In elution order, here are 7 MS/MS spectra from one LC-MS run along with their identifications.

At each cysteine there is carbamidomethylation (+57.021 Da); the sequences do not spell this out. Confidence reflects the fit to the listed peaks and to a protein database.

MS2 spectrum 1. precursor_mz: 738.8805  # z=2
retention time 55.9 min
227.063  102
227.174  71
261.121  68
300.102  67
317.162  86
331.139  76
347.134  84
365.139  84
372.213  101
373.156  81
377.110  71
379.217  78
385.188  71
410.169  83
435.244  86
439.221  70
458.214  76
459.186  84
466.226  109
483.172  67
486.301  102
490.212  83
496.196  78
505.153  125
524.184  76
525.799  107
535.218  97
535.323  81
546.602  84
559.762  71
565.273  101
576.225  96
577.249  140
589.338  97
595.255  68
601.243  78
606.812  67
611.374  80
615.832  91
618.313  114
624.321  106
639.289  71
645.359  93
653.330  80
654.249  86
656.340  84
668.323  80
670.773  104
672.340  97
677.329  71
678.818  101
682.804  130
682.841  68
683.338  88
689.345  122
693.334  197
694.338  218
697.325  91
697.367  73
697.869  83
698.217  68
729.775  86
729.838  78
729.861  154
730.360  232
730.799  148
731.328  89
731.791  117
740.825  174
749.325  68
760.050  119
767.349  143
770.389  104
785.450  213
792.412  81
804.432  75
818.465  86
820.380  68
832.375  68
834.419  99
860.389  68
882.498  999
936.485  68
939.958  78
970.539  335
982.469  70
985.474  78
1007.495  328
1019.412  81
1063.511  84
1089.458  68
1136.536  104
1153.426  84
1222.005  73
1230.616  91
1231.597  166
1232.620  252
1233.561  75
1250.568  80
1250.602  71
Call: ILNENTVQMTWK, good
Peak identities:
ion	m/z
b2	227.17
y9-18(2+)	559.76
y4	565.27
b6-17	668.32
y5	693.33
parent-18(2+)	729.86
parent-17(2+)	730.36
y6	792.41
y8	1007.50
y9	1136.54
y10-17	1233.56
y10	1250.57

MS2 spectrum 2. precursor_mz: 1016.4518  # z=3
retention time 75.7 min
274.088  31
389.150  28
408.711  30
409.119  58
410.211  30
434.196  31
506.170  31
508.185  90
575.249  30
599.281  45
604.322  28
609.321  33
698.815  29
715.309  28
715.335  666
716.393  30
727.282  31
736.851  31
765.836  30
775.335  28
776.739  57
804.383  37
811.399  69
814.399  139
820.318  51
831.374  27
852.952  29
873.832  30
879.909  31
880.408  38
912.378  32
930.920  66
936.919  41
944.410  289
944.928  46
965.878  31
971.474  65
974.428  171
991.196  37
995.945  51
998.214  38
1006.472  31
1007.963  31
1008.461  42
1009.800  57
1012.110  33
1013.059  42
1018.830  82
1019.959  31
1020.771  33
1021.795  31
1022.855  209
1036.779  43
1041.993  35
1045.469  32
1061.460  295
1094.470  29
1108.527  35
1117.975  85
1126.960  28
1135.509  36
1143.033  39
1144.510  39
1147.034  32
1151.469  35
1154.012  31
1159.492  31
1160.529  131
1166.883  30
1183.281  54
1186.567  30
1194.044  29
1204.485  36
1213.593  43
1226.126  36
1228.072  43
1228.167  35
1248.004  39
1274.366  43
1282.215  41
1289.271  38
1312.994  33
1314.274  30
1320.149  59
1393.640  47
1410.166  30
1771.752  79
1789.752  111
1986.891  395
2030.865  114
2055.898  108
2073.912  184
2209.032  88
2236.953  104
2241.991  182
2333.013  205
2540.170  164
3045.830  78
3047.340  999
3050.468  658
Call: TCM(+15.99)VSGWSNHLPICEVVSCVPEAADGR, good
Peak identities:
ion	m/z
int. CEV	389.15
b3	409.12
b4	508.19
int. PICEV	599.28
y7	715.34
y14-18(2+)	765.84
y8	814.40
b7-18	820.32
y15(2+)	831.37
y16(2+)	879.91
y24(3+)	880.41
b16(2+)	944.41
y9	974.43
y10	1061.46
y11	1160.53
y25(2+)	1393.64
b15-17	1771.75
b17	1986.89
b18-18	2055.90
b18	2073.91
b20	2333.01
y23	2540.17
parent	3047.34

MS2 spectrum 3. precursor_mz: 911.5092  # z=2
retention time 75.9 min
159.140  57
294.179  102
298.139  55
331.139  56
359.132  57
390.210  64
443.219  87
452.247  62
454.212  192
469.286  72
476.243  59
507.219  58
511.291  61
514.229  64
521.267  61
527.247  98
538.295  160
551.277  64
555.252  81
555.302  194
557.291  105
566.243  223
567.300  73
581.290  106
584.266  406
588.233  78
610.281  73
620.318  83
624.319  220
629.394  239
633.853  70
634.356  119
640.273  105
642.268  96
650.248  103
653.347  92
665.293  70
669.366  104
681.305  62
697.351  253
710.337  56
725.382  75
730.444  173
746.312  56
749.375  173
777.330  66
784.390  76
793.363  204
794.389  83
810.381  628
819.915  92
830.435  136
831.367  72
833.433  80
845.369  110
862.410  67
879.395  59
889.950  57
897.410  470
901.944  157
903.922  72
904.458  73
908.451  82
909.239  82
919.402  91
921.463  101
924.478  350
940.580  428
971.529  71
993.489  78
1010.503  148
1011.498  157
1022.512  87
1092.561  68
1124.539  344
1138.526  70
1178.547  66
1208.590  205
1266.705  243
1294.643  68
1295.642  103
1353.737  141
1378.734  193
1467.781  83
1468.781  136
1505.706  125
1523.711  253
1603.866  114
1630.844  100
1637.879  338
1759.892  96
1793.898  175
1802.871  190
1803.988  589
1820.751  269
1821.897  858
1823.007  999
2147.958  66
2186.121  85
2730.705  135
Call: ALGLNSPNDPITLANIAK, good
Peak identities:
ion	m/z
b5-17	452.25
b6-18	538.30
y6	629.39
y12(2+)	633.85
y14-18(2+)	725.38
y7	730.44
y9	940.58
b11	1092.56
y12	1266.71
y13	1353.74
y14	1467.78
y14 13C	1468.78
y16	1637.88

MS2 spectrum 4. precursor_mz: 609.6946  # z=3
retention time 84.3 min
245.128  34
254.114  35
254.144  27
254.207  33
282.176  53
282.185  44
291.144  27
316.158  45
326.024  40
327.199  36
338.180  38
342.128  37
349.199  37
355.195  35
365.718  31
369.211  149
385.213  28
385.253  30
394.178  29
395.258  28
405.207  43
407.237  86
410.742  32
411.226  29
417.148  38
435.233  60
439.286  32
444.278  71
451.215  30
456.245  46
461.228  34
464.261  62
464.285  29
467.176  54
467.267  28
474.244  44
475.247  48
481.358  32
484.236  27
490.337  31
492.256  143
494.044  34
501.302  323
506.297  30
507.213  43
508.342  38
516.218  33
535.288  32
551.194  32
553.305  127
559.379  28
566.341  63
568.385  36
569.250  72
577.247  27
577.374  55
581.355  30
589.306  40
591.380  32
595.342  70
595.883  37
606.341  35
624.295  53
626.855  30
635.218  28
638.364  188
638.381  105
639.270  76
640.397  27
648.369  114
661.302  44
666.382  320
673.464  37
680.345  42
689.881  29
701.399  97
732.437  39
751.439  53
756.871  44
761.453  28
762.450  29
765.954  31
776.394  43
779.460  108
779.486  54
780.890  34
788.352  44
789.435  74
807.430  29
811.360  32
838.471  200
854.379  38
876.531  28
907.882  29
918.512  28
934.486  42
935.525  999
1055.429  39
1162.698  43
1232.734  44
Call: LPSSPLALLPSLHGPLSK, firm
Peak identities:
ion	m/z
int. SLH	338.18
int. GPLS	355.20
int. SPLA	369.21
b4	385.21
y8-18(2+)	410.74
y8-17(2+)	411.23
int. PSLH	435.23
y4	444.28
int. PSLHG	492.26
y5	501.30
y11(2+)	581.36
int. PSLHGP	589.31
b6	595.34
y6	638.36
a7	638.38
b7-18	648.37
b7	666.38
y7	751.44
b8-18	761.45
b8	779.46
y8	838.47
y9-17	918.51
y9	935.53
y12	1232.73

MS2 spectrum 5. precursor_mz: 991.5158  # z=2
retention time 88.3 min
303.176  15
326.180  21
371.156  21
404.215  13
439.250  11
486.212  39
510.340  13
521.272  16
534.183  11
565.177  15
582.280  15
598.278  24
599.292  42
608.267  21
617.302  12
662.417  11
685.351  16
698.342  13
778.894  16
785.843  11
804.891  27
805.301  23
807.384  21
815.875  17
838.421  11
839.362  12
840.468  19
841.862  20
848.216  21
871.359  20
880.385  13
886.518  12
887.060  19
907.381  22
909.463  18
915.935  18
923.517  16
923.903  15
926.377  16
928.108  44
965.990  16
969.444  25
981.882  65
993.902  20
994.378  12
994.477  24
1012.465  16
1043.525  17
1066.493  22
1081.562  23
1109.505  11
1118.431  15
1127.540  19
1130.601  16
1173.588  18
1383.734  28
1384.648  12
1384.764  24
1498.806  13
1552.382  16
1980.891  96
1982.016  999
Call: HNYALPIINWLTQDQR, good
Peak identities:
ion	m/z
y2	303.18
b4	486.21
b5	599.29
y9	1173.59
y11	1383.73
parent	1982.02

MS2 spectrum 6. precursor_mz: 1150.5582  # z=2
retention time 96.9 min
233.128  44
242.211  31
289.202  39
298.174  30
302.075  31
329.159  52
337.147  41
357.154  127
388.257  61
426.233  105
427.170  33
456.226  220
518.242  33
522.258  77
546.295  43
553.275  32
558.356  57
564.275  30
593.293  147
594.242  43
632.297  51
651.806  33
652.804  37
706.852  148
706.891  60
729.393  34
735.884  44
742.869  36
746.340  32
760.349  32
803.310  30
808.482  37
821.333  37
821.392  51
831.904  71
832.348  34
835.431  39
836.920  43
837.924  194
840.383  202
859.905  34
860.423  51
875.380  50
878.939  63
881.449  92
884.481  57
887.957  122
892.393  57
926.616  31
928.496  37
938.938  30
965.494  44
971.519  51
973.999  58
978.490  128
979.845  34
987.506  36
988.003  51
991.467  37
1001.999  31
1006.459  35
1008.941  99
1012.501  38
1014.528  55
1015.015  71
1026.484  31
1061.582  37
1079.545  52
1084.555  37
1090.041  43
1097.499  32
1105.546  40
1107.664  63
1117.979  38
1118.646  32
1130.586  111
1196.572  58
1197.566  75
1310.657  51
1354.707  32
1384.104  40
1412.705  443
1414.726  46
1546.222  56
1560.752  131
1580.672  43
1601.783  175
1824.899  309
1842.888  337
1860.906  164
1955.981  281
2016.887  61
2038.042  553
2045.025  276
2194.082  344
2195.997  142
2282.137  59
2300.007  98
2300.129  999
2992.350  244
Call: MMPYAANLVLVLYDCSGNLR, good
Peak identities:
ion	m/z
y5	546.30
b5	594.24
b8-17	875.38
b8	892.39
b9	991.47
y9	1097.50
y10	1196.57
y10 13C	1197.57
y18	2038.04

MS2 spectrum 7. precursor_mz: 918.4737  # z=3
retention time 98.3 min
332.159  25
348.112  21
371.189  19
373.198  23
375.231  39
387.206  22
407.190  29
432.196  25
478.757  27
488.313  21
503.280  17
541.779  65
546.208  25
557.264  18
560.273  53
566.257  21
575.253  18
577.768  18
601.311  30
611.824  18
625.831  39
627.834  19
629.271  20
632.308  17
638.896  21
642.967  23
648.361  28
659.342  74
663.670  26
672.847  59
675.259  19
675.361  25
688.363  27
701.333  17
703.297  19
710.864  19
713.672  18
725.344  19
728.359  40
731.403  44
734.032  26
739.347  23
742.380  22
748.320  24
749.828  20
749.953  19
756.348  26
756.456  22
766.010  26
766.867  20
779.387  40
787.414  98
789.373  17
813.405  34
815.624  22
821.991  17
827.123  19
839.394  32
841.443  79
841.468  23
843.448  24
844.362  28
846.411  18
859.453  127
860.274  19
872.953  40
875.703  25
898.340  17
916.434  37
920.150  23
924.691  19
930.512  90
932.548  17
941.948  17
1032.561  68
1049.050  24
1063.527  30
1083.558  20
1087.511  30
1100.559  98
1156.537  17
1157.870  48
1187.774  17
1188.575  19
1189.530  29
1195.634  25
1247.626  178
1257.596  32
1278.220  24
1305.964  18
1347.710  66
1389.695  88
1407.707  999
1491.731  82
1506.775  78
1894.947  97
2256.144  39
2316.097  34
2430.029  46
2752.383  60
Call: M(+15.99)AILDVSLPSGFVPDYTSLNELLSR, firm
Peak identities:
ion	m/z
b3	332.16
y3	375.23
y4	488.31
b5	560.27
b6	659.34
b7-18	728.36
y6	731.40
b8-18	841.44
b8	859.45
y9	1032.56
b11	1100.56
y10	1195.63
b12	1247.63
y12-18	1389.70
y12	1407.71
y13	1506.78
y17	1894.95

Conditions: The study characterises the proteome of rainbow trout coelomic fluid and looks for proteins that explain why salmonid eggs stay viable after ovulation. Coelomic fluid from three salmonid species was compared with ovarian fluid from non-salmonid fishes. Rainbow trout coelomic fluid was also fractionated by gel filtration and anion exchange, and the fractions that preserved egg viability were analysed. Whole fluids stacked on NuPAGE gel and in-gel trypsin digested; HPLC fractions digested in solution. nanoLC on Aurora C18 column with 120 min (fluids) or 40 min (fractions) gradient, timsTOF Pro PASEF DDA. The proteins underwent trypsin digestion. The instrument used was timsTOF Pro.